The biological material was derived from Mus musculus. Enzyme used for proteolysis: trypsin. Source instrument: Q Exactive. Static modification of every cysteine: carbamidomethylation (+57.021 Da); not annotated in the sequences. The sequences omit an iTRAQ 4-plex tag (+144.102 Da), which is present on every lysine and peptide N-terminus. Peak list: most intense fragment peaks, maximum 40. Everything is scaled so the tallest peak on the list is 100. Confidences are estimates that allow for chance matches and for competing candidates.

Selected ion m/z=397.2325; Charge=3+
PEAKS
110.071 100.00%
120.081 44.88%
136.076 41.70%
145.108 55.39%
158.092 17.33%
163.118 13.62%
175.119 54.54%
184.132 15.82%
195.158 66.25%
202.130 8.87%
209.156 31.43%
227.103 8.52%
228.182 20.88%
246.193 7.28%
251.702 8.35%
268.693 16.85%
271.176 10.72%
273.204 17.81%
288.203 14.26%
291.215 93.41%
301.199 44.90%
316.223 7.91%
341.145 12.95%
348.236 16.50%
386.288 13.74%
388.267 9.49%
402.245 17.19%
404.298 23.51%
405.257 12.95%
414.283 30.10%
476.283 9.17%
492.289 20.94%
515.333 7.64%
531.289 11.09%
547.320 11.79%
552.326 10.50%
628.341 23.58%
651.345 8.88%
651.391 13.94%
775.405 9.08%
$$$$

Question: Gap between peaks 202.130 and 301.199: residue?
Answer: Delta = 99.069; match: valine (V) (residue mass 99.068).

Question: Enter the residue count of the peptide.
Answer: 9 residues long.

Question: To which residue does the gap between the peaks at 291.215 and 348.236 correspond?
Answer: The observed gap, 57.021, agrees with the residue mass of glycine (G), 57.021.

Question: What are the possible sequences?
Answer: GVLFHSGGK
Estimated probability: 0.90

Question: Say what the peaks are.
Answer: {"110.071": "imm H", "120.081": "imm F", "145.108": "whole tag", "202.130": "b1", "273.204": "a2", "291.215": "y1", "301.199": "b2", "348.236": "y2", "386.288": "a3", "405.257": "y3", "414.283": "b3", "492.289": "y4"}

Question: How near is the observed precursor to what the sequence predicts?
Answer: By calculation the m/z is 397.2359, which means an error of -8.6 ppm.

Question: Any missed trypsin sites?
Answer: None present.